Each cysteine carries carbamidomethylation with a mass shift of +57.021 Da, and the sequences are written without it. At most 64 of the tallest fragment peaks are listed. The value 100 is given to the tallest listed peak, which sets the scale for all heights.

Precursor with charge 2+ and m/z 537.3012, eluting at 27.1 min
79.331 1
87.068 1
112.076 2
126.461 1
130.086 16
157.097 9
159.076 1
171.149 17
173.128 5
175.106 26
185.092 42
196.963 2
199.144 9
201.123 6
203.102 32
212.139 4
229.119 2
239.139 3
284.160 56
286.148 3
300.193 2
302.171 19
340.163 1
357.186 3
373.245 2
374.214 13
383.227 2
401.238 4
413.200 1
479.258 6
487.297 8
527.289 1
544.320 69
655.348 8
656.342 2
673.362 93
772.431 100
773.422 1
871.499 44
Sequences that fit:
  TTVVEGLAQR - 99%
Elemental formula: C45H80N14O16; Precursor mass error: +0.2 ppm; Explained intensity: 92%; Bonds covered: 6 of 9; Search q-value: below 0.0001; Protein's organism: Sordaria macrospora; Order taken from the database: A8-R10
Peak assignments:
- VV-28 internal, 171.149
- TV-28 internal, 173.128
- a2, 175.106
- b2-18, 185.092
- VV internal, 199.144
- TV internal, 201.123
- b2, 203.102
- VE internal, 229.119
- b3-18, 284.160
- y2-17, 286.148
- TVV internal, 300.193
- b3, 302.171
- y3-17, 357.186
- a4, 373.245
- y3, 374.214
- b4-18, 383.227
- b4, 401.238
- y4, 487.297
- y5-17, 527.289
- y5, 544.320
- y6-18, 655.348
- y6-17, 656.342
- y6, 673.362
- y7, 772.431
- y8, 871.499

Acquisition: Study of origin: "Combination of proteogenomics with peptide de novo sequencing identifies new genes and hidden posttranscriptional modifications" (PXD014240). Taxon: Sordaria macrospora. Conditions of this sample: strain: R19027 (wild type); genotype: wild type; genome: PRJNA391581; material: mycelium; time: 7 days; medium: BMM liquid medium; method: trypsin digestion, pH 8. Digestion: trypsin.